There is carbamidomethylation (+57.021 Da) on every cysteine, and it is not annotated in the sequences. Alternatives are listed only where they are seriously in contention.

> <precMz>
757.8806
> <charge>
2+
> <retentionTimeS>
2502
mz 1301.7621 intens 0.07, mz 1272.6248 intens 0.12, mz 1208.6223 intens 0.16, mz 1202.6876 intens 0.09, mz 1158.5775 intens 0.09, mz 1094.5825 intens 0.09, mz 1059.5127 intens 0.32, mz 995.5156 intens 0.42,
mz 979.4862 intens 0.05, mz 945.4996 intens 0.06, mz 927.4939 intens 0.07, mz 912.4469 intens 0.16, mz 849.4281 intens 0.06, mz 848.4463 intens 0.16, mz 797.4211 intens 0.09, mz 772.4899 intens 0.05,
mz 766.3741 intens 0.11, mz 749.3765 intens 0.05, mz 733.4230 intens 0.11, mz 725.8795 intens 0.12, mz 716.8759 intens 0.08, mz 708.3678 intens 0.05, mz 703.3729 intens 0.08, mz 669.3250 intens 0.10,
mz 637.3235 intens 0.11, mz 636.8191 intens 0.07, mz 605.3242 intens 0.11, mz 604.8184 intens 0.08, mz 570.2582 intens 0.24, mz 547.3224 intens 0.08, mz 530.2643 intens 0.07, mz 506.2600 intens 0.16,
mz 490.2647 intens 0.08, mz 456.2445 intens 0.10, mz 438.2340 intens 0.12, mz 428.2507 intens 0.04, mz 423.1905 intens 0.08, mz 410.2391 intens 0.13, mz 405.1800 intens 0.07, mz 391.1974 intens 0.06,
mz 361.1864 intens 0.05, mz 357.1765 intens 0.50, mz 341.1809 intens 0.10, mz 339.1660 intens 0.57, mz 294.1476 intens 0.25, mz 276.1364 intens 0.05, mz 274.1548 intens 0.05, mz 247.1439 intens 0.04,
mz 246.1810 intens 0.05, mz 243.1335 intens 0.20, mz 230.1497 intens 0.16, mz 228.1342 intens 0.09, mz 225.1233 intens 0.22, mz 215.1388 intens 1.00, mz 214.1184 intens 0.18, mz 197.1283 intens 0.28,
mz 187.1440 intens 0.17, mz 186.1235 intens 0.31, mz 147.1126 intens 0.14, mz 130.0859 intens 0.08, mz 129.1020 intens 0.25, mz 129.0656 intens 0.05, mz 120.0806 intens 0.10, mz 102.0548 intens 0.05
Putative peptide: EINVFDKVFEM(+15.99)K
Confidence: 0.99
Also possible: none found
Molecular formula: C69H107N15O21S
Cleavages seen: 10 of 11
Observed mass: 1513.747 Da
Order not shown by the fragments: E1-I2
What each peak is: 102.05: a1, 120.08: F immonium, 129.10: y1-18, 130.09: y1-17, 147.11: y1, 186.12: int. NV-28, 214.12: int. NV, 215.14: a2, 225.12: b2-18, 228.13: int. IN, 230.15: y2-64, 243.13: b2, 247.14: int. VF, 276.14: y2-18, 294.15: y2, 339.17: b3-18, 357.18: b3, 361.19: int. NVF, 391.20: int. FDK, 405.18: y3-18, 423.19: y3, 428.25: a4, 438.23: b4-18, 456.24: b4, 490.26: int. VFDK, 506.26: y4-64, 530.26: y8^2+, 570.26: y4, 604.82: y10-64^2+, 605.32: y5-64, 636.82: y10^2+, 637.32: y10^2+ isotope, 669.33: y5, 725.88: p-64^2+, 733.42: y6-64, 797.42: y6, 848.45: y7-64, 912.45: y7, 927.49: b8-18, 945.50: b8, 995.52: y8-64, 1059.51: y8, 1094.58: y9-64, 1158.58: y9, 1208.62: y10-64, 1272.62: y10

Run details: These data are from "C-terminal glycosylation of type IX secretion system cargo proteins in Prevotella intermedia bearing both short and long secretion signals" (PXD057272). Organism: Prevotella intermedia ATCC 25611 = DSM 20706. Sample details: strain: ATCC 25611; medium: brain-heart infusion and tryptic soy broth with hemin, vitamin K and cysteine; time: 24 h growth. Peptides were produced with trypsin as the protease. Measured on Orbitrap Fusion Lumos.